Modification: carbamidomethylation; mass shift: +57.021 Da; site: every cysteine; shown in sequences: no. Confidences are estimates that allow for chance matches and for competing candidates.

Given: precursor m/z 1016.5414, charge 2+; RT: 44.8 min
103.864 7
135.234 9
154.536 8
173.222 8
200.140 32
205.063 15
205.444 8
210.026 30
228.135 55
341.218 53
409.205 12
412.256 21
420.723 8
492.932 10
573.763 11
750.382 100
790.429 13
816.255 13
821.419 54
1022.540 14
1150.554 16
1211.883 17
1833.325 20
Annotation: 200.140 [a2]; 228.135 [b2]; 341.218 [b3]; 409.205 [y3]; 412.256 [b4]; 750.382 [y6]; 821.419 [y7]
Peptide: NLIAIDEIESLAPIMDFK (90%)
Elemental formula: C92H150N20O29S
Monoisotopic mass: 2031.0598 Da
Share of listed intensity explained: 61%
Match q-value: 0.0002
Source protein: Splicing factor 3b subunit 3, putative (ACA1_038280, L8GLR0)
Location: 387-404
Observed mass: 2031.068 Da
Order not fixed by the main ion series: N1-L2, I5-L11, P13-M15, D16-K18

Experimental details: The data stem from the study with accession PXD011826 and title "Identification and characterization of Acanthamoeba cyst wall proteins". Source species: Acanthamoeba castellanii str. Neff. Conditions of this sample: strain: Neff; material: purified mature cyst walls. Proteolytic enzyme: trypsin.